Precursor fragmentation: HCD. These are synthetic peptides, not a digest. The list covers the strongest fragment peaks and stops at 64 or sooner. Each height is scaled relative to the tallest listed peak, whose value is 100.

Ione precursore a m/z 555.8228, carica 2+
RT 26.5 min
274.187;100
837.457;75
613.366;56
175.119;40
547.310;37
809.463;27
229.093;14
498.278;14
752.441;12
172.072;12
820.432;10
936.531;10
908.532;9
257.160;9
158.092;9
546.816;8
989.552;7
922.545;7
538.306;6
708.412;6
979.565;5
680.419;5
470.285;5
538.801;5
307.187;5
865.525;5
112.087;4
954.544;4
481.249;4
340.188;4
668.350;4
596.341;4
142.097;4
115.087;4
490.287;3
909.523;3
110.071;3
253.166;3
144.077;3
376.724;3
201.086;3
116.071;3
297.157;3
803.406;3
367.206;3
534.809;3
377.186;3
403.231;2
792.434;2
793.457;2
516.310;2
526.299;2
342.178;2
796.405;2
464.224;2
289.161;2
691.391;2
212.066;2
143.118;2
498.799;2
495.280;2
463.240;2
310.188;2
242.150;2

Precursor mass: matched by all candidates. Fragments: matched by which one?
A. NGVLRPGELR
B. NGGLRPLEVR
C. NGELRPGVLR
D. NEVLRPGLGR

Answer: B

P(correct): 99%
Peak identities: 112.087 [immonium R-NH3], 144.077 [a2], 158.092 [y1-NH3], 172.072 [b2], 175.119 [y1], 212.066 [b3-NH3], 229.093 [b3], 257.160 [y2-NH3], 274.187 [y2], 289.161 [b6-H2O²⁺], 307.187 [y5²⁺], 340.188 [internal PLE], 342.178 [b4], 376.724 [y6-NH3²⁺], 403.231 [y3], 470.285 [y8²⁺], 481.249 [b5-NH3], 490.287 [y9-NH3²⁺], 498.278 [b5], 498.799 [y9²⁺], 516.310 [y4], 546.816 [precursor-H2O²⁺], 547.310 [precursor-NH3²⁺], 596.341 [y5-NH3], 613.366 [y5], 680.419 [a7], 691.391 [b7-NH3], 708.412 [b7], 752.441 [y6-NH3], 809.463 [a8], 820.432 [b8-NH3], 837.457 [b8], 865.525 [y7-NH3], 908.532 [a9], 922.545 [y8-NH3], 936.531 [b9], 979.565 [y9-NH3]